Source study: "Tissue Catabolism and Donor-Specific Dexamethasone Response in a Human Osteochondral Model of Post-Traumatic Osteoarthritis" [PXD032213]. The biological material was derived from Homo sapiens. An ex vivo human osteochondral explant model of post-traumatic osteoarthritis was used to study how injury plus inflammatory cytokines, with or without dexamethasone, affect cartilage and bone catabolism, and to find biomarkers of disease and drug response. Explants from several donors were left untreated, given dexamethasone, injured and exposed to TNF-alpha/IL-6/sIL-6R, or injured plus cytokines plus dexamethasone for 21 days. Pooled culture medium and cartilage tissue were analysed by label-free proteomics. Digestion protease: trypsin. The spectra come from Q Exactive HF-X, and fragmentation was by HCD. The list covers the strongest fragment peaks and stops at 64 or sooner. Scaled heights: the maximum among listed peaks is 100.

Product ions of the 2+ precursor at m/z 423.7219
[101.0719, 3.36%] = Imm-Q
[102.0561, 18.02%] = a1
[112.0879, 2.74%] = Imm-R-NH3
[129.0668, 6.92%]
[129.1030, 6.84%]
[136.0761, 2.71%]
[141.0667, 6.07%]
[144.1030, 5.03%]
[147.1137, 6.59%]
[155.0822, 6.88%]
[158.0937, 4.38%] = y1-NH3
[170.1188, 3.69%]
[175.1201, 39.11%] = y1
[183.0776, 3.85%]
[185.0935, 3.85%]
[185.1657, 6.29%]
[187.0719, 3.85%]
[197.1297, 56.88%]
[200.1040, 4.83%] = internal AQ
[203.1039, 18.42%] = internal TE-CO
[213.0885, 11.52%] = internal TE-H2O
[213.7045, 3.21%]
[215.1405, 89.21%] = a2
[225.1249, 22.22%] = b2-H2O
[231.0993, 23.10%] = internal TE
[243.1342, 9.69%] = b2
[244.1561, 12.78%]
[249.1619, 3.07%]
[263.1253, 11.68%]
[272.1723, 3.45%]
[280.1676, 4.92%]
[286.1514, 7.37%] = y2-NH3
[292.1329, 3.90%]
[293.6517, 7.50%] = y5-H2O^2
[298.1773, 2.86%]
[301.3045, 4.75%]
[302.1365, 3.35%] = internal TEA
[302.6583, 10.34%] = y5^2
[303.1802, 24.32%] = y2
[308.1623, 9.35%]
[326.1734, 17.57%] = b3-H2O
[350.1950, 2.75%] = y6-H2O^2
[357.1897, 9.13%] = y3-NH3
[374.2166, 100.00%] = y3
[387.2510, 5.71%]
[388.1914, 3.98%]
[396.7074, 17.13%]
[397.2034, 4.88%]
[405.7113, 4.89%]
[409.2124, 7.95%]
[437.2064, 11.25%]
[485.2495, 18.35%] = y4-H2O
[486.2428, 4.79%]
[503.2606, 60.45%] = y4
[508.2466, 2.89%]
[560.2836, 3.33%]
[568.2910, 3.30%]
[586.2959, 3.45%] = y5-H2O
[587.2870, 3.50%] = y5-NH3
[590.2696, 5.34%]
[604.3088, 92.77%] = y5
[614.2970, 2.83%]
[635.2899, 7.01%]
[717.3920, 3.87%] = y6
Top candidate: ELTEAQR, probability 0.99
Formula: C34H59N11O14
Monoisotopic mass: 845.4243 Da
Mass error: +5.8 ppm
Intensity explained: 70%
Bonds covered: 6 of 6
Source protein: Retinoic acid receptor responder protein 2 (RARRES2, Q99969)
Location: 21-27
Observed mass: 845.429 Da
Cleavage: one end was not made by the enzyme
Residues whose order the peaks leave open: none